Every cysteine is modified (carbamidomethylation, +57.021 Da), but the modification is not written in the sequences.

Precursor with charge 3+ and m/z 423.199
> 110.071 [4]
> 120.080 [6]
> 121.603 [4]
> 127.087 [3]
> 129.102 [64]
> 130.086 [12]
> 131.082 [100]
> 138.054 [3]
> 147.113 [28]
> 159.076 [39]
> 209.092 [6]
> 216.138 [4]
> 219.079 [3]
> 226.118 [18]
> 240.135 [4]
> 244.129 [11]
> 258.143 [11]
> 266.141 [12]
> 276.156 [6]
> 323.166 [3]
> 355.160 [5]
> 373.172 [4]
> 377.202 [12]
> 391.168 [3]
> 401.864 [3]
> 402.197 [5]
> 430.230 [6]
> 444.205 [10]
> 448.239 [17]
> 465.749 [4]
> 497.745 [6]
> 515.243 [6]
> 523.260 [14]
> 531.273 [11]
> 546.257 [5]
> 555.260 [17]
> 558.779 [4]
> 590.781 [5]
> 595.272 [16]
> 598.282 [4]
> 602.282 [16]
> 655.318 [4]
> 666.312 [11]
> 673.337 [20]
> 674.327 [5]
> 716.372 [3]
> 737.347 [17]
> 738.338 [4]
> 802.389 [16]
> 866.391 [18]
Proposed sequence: ASKDAENEGFLS (less likely); SSQVGSSADSGSAK (less likely)
Neutral mass: 1266.575 Da
Peak annotations for the leading candidate:
120.080 → Imm-F
131.082 → a2
159.076 → b2
402.197 → b4
546.257 → y10-18(2+)
555.260 → y10(2+)
602.282 → b6
666.312 → y6
866.391 → y8

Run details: Sample: Nasonia vitripennis. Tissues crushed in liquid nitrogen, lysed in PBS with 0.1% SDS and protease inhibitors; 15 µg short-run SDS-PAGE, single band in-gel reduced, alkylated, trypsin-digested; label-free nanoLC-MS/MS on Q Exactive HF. Enzyme used for proteolysis: trypsin. Spectra were acquired on Q Exactive HF.